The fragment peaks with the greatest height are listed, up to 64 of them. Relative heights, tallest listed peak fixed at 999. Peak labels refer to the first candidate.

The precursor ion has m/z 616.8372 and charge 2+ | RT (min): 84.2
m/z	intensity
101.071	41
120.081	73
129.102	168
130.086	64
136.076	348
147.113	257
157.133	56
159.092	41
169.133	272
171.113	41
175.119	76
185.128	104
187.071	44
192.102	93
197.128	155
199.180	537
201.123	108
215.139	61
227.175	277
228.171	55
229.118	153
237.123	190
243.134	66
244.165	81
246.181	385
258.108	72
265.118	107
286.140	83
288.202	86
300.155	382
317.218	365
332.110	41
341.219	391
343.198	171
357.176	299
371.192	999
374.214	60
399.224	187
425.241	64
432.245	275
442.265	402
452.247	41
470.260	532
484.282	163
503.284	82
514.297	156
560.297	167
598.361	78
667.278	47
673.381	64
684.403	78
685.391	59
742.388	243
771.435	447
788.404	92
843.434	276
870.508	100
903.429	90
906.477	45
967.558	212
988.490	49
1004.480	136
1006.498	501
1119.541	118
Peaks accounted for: 147.113: y1; 244.165: y2; 341.219: y3; 742.388: y7; 843.434: y8; 1006.498: y9; 560.297: y10++; 227.175: b2; 129.102: y1-H2O; 130.086: y1-NH3; 988.490: y9-H2O; 199.180: a2; 136.076: imm(Y); 159.092: imm(W)
Match: LLYTGGTWPPK (prob. 0.95)
Modifications: none
Monoisotopic mass: 1231.6601 Da
Explained intensity: 30%
Bond coverage: 7 of 10
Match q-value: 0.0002
Another precursor seems to contribute: YTPVSGIPELR (2+, m/z 616.34): 175.119: y1; 265.118: b2; 288.202: y2; 514.297: y4; 684.403: y6; 771.435: y7; 870.508: y8; 967.558: y9

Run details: Digested with trypsin. These are HCD spectra acquired on Orbitrap Exploris 480.